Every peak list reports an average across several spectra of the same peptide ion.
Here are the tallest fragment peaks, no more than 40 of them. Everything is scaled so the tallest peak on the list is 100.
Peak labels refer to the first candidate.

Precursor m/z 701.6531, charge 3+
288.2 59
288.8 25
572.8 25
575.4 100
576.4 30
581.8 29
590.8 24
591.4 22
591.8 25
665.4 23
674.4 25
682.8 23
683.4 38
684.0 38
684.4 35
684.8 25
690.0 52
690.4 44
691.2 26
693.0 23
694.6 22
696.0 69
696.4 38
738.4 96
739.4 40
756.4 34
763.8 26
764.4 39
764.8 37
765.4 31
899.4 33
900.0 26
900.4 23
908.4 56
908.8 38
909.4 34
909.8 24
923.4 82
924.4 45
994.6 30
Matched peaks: y5 (575.4); y6 (738.4); y8 (923.4); prec-H2O^3 (696.0); y2 (288.2); b16^2 (908.4); y8 13C (924.4); y6 13C (739.4); b12^2 (683.4); b13^2 (764.8); y9 (994.6); y5 13C (576.4); b10-H2O^2 (581.8); y11^2 (591.8); b12-H2O^2 (674.4); b10^2 (590.8)
Candidate: QKFEEMQSTAGQYGDDLR, 0.90
Modified residues: none | Elemental formula: C88H135N25O33S | Intensity explained: 52% | Cleavages seen: 6 of 17 | Residues whose order the peaks leave open: Q1-Q7, S8-T9, G11-Q12, G14-D16, L17-R18

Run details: The sample was taken from Danio rerio. Frag. method: CID. Fragment tolerance: 0.5 m/z.